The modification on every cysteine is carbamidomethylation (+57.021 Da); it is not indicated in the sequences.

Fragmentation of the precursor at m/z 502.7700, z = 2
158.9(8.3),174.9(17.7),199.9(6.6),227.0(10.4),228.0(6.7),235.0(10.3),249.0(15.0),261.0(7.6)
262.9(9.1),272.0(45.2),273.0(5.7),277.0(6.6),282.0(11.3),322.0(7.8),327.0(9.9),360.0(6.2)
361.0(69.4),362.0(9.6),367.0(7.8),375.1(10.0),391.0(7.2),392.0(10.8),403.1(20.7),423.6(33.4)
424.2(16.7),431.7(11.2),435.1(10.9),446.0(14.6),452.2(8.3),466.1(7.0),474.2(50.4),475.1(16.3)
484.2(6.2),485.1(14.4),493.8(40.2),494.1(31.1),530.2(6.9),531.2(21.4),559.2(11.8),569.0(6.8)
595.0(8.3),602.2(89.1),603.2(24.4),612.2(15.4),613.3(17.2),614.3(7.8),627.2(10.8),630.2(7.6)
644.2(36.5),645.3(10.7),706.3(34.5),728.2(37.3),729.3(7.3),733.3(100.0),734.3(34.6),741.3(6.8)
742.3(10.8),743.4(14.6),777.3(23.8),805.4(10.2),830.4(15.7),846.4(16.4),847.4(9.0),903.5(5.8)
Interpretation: TGLMQIWR, fair; alternatively TGLMQLWR, speculative
Observed mass: 1003.525 Da
Explained peaks for the first candidate:
- 174.9: y1
- 361.0: y2
- 474.2: y3
- 602.2: y4
- 733.3: y5
- 367.0: y5^2+
- 846.4: y6
- 423.6: y6^2+
- 903.5: y7
- 452.2: y7^2+
- 272.0: b3
- 403.1: b4
- 531.2: b5
- 644.2: b6
- 830.4: b7
- 627.2: b6-NH3
- 375.1: a4
- 493.8: prec-H2O^2+
- 362.0: y2 M+1
- 475.1: y3 M+1
- 603.2: y4 M+1
- 645.3: b6 M+1
- 734.3: y5 M+1
- 847.4: y6 M+1

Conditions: In terms of species, the sample is from Rhizobium cf. leguminosarum. Recorded for this sample: material: whole cell lysate; treatment: sulfoquinovose. Protease: trypsin. MS instrument: LTQ Orbitrap Elite | fragmentation: CID. Low-resolution MS/MS; allow 0.5 m/z on fragment masses.